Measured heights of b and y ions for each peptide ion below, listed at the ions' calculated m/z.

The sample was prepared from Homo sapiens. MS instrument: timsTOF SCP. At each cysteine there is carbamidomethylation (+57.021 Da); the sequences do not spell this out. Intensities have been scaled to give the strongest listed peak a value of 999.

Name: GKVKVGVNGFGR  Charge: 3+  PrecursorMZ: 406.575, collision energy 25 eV
232.14	609	y(2)
379.21	512	y(3)
413.29	439	b(4)
436.23	779	y(4)
467.27	894	y(9)^2
522.30	577	b(11)^2
550.27	885	y(5)
569.38	503	b(6)
649.34	179	y(6)
668.45	292	b(7)
706.36	999	y(7)
805.43	430	y(8)

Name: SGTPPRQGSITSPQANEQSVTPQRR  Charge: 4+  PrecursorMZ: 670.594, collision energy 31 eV
486.27	557	y(8)^2
550.79	605	y(9)^2
556.33	845	y(4)
585.30	240	b(12)^2
643.33	999	y(11)^2
707.36	692	y(12)^2
724.37	86	b(7)
755.89	941	y(13)^2
781.40	221	b(8)
799.41	768	y(14)^2
849.93	692	y(15)^2
868.43	202	b(9)
906.47	423	y(16)^2
971.54	365	y(8)
981.51	106	b(10)
1169.59	384	b(12)

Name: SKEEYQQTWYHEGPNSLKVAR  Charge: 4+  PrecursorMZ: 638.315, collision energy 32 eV
216.13	566	b(2)
237.16	742	y(4)^2
246.16	849	y(2)
319.15	416	b(5)^2
345.18	742	b(3)
345.22	504	y(3)
383.17	256	b(6)^2
442.77	654	y(8)^2
471.28	849	y(9)^2
473.32	433	y(4)
474.22	628	b(4)
535.80	628	y(10)^2
586.40	999	y(5)
604.33	557	y(11)^2
637.28	380	b(5)
672.30	159	b(10)^2
673.44	80	y(6)
685.86	486	y(12)^2
740.83	389	b(11)^2
765.34	707	b(6)
778.90	416	y(13)^2
787.48	495	y(7)
829.43	548	y(14)^2
884.53	168	y(8)
893.46	548	y(15)^2
941.55	645	y(9)
957.48	849	y(16)^2
994.45	256	b(8)
1039.02	203	y(17)^2
1070.60	460	y(10)
1103.51	451	b(18)^2
1207.65	530	y(11)

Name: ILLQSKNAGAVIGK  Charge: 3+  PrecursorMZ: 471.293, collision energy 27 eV
227.18	729	b(2)
317.22	435	y(3)
416.29	517	y(4)
593.35	482	y(12)^2
649.89	658	y(13)^2
729.43	999	y(8)
944.55	529	y(10)

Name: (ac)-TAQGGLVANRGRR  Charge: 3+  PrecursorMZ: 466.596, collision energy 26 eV
343.16	531	b(3)
365.21	639	y(6)^2
414.75	999	y(7)^2
471.29	747	y(8)^2
499.80	873	y(9)^2
528.31	801	y(10)^2
592.34	846	y(11)^2
627.86	783	y(12)^2

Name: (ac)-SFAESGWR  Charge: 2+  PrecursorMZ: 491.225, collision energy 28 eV
277.12	562	b(2)
348.16	562	b(3)
361.20	553	y(2)
418.22	844	y(3)
477.20	437	b(4)
505.25	310	y(4)
634.29	999	y(5)
705.33	184	y(6)
852.40	87	y(7)

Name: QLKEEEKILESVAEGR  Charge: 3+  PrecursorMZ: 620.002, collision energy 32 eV
232.14	223	y(2)
242.15	67	b(2)
361.18	148	y(3)
430.73	136	y(8)^2
432.22	460	y(4)
443.24	182	b(7)^2
487.27	229	y(9)^2
499.29	133	b(4)
499.78	232	b(8)^2
531.29	313	y(5)
551.32	119	y(10)^2
556.32	162	b(9)^2
615.84	237	y(11)^2
618.32	999	y(6)
620.84	243	b(10)^2
628.33	153	b(5)
680.36	220	y(12)^2
713.89	255	b(12)^2
744.88	217	y(13)^2
747.36	330	y(7)
749.41	67	b(13)^2
757.37	32	b(6)
808.93	316	y(14)^2
842.44	64	b(15)^2
860.45	408	y(8)
865.47	159	y(15)^2
885.47	142	b(7)
973.53	156	y(9)
998.55	61	b(8)
1101.63	113	y(10)

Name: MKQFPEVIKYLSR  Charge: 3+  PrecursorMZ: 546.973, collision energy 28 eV
262.15	495	y(2)
333.70	630	y(5)^2
388.20	76	b(3)
538.30	562	y(4)
552.82	999	y(9)^2
626.36	369	y(10)^2
666.39	437	y(5)
690.39	630	y(11)^2
779.48	344	y(6)
860.43	420	b(7)
1104.64	403	y(9)

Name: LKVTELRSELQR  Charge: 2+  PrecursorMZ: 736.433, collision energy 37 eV
242.19	752	b(2)
341.25	851	b(3)
416.26	247	y(3)
545.30	579	y(4)
571.34	728	b(5)
632.34	801	y(5)
684.43	999	b(6)
840.53	542	b(7)
901.52	555	y(7)
1056.60	629	b(9)
1131.61	247	y(9)

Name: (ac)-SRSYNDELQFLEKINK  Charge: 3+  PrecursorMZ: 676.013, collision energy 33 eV
261.16	428	y(2)
286.15	669	b(2)
373.18	518	b(3)
446.27	705	y(7)^2
502.33	830	y(4)
504.23	642	b(8)^2
510.30	98	y(8)^2
536.25	384	b(4)
566.84	606	y(9)^2
568.25	598	b(9)^2
631.36	526	y(10)^2
631.38	294	y(5)
650.29	339	b(5)
744.46	455	y(6)
765.32	999	b(6)
891.53	410	y(7)
894.36	580	b(7)
1007.44	285	b(8)
1019.59	392	y(8)
1135.50	366	b(9)
1376.74	285	y(11)

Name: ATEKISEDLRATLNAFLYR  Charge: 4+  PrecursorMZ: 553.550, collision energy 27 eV
338.18	556	y(2)
380.20	551	b(7)^2
430.23	211	b(4)
451.27	999	y(3)
543.31	232	b(5)
598.33	454	y(4)
607.82	335	b(11)^2
658.35	265	b(12)^2
669.37	238	y(5)
669.39	270	y(11)^2
714.89	367	b(13)^2
771.91	221	b(14)^2
807.43	292	b(15)^2

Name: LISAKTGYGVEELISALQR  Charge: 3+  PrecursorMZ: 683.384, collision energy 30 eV
227.18	302	b(2)
303.18	44	y(2)
400.75	471	y(7)^2
416.26	244	y(3)
487.30	417	y(4)
529.80	413	y(9)^2
574.33	999	y(5)
614.39	209	b(6)
624.83	324	b(12)^2
671.41	271	b(7)
681.37	613	b(13)^2
687.41	289	y(6)
781.43	266	b(15)^2
800.50	275	y(7)
834.47	142	b(8)
911.49	302	y(17)^2
929.54	213	y(8)
1058.58	209	y(9)
1248.65	262	b(12)